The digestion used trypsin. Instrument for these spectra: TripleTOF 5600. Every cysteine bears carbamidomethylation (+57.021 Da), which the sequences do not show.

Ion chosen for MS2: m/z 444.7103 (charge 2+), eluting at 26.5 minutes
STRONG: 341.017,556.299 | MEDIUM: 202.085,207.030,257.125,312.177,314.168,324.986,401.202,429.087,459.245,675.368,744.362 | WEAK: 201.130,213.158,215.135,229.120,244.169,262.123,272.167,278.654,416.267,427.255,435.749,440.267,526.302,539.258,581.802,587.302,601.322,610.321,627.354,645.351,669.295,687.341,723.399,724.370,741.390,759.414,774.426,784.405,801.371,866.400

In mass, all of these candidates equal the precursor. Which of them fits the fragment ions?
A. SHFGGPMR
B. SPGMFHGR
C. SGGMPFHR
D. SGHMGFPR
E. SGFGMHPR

It is C, SGGMPFHR.

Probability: 99%
Interpreted peaks: 556.299 = y4, 202.085 = b3, 459.245 = y3, 312.177 = y2, 401.202 = y7²⁺, 744.362 = y6, 278.654 = y4²⁺, 687.341 = y5, 801.371 = y7